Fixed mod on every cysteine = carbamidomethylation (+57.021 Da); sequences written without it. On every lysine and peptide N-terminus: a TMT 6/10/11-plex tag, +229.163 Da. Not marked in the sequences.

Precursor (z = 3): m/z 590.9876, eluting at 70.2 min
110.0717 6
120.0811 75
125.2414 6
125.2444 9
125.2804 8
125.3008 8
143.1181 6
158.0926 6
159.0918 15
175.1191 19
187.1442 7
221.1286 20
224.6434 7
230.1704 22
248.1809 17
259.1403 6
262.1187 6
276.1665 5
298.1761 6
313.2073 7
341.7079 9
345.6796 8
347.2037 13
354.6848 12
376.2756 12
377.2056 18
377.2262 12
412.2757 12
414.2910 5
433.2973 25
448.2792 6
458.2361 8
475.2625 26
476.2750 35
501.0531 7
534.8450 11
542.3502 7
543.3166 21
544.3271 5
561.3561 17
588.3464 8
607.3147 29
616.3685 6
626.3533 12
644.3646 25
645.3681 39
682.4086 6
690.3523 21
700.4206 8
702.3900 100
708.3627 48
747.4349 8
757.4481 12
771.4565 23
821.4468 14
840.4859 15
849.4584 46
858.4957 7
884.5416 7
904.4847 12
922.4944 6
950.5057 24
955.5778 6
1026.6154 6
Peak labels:
175.12,y1 +R
276.17,y2 +T
347.20,y3 +A
475.26,y4 +Q
588.35,y5 +I
645.37,y6 +G
702.39,y7 +G
849.46,y8 +F
950.51,y9 +T
377.21,b1 +M[+15.9949]
476.28,b2 +V
607.31,b3 +M
708.36,b4 +T
821.45,b5 +L
922.49,b6 +T
158.09,y1-NH3
259.14,y2-NH3
458.24,y4-NH3
412.28,b2-CH4SO
543.32,b3-CH4SO
644.36,b4-CH4SO
690.35,b4-H2O
757.45,b5-CH4SO
858.50,b6-CH4SO
904.48,b6-H2O
448.28,a2
262.12,internal-FGG
120.08,Imm-F
230.17,tag ion
Best hit: M[+15.9949]VMTLTFGGIQATR
Confidence: 0.99
Mods: oxidation on M1
Elemental formula: C74[13C]4H132N19[15N]O22S2
Precursor error: +2.2 ppm
Explained intensity: 66%
Bond coverage: 13 of 13
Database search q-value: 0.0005
From protein: Cellular retinoic acid-binding protein 1 (fabp7a, A0A8C5F734)
Taxon: Gadus morhua
Residues the ladder does not order: none
Apparently also in the isolation window: ALQASALAAWQGK, charge 3, m/z 591.69; its peaks: y1 376.28, b2 414.29, y2 433.30, b3 542.35, y3 561.36, b5 700.42, y4 747.43, b6 771.46, b7 884.54, b8 955.58, b9 1026.62

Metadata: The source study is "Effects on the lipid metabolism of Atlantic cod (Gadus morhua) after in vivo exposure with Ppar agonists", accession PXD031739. Material from Gadus morhua was analysed. Experimental condition: material: liver. Protease for the digest: trypsin. For these measurements the instrument was Q Exactive and fragmentation was done by HCD.